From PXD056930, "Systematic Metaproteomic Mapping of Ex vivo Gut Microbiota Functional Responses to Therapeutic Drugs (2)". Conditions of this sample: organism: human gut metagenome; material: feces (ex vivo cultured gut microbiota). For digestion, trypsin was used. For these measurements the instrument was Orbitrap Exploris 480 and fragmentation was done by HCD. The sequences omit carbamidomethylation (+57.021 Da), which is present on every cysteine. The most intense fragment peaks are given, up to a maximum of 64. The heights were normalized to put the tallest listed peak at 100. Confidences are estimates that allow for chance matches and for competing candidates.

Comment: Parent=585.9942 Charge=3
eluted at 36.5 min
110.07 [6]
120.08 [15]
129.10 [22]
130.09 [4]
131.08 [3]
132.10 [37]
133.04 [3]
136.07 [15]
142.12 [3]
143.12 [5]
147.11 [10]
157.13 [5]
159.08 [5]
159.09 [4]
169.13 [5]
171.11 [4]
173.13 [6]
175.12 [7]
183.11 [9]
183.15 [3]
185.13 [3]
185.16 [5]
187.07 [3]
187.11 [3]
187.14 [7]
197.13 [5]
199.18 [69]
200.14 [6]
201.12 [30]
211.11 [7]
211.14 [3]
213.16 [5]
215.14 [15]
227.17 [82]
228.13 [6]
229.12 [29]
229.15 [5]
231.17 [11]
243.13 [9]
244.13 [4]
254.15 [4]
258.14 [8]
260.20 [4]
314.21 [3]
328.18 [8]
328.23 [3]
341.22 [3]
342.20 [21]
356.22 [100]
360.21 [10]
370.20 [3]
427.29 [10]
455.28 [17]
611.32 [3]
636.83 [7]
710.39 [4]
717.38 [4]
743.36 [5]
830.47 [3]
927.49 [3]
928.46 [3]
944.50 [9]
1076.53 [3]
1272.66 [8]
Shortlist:
1. ITGVIPVDQAVEQMKK (fairly confident, 90%)
PTMs: none; Chemical formula: C77H134N20O24S; Theoretical neutral mass: 1754.9601 Da; Share of listed intensity explained: 12%; Backbone bonds with an ion: 4 of 15; Observed mass: 1754.961 Da; Order taken from the database: I1-T2, G3-I5, P6-V7, D8-K15
Fragment assignments: 129.10 y1-H2O+ | 130.09 y1-NH3+ | 147.11 y1+ | 187.14 a2+ | 197.13 b2-H2O+ | 215.14 b2+ | 254.15 b3-H2O+ | 636.83 y11++ | 1076.53 y9+ | 1272.66 y11+